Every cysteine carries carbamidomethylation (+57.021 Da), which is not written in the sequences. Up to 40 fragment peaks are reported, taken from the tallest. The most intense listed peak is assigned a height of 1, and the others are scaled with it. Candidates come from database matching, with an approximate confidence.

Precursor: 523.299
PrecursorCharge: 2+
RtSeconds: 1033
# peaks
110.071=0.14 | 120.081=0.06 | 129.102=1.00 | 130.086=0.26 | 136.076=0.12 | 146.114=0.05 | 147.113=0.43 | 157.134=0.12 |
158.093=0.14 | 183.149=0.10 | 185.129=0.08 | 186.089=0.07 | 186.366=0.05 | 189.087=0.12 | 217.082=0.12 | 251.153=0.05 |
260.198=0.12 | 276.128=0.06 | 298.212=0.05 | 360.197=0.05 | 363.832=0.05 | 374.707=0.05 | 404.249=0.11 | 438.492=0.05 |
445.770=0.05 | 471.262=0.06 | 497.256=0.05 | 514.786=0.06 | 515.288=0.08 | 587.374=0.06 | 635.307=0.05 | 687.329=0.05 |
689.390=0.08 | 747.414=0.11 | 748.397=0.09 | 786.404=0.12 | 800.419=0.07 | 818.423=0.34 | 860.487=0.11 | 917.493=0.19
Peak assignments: 147.113 -> y1, 260.198 -> y2, 404.249 -> y4, 689.390 -> y7, 818.423 -> y8, 917.493 -> y9, 786.404 -> b8, 129.102 -> y1-18, 130.086 -> y1-17, 800.419 -> y8-18, 514.786 -> precursor-17^2, 515.288 -> precursor-17^2 isotope
Proposed peptide: KVEEGVSGLK (0.99)
Mods: none | Chemical formula: C45H80N12O16 | Theoretical neutral mass: 1044.5815 Da | Explained intensity: 57% | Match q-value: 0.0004 | Measured neutral mass: 1044.583 Da | Stretches of unproven order: E4-V6, S7-G8

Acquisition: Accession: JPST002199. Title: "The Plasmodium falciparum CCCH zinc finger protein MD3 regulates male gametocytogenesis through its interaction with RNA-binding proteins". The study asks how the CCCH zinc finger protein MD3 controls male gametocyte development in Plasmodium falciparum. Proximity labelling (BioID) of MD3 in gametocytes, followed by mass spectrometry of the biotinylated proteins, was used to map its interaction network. Conditions of this sample: organism: Plasmodium falciparum. The protease used was trypsin. Peptide fragmentation: HCD.